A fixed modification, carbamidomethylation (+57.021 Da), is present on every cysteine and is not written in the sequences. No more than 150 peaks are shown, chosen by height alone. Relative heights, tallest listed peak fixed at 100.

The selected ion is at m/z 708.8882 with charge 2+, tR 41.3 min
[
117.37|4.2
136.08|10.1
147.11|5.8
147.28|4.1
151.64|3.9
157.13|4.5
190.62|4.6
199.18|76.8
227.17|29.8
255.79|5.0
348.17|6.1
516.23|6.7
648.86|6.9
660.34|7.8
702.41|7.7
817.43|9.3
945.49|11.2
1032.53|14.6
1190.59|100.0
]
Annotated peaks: 147.11: y1, 702.41: y6, 817.43: y7, 945.49: y8, 1032.53: y9, 1190.59: y11, 227.17: b2, 199.18: a2
Matches:
1) IISASQDLNQISK 0.99
Calculated mass: 1415.7620 Da | Error: -0.1 ppm | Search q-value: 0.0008 | Source protein: PiggyBac transposable element-derived protein domain-containing protein (GSPATT00016627001, A0DFJ7) | Position in protein: 1037-1049 | Organism: Paramecium tetraurelia | Order not fixed by the main ion series: S3-A4, L8-S12

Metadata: Taxon: Paramecium tetraurelia. Digestion: trypsin. Data acquired on timsTOF Pro 2.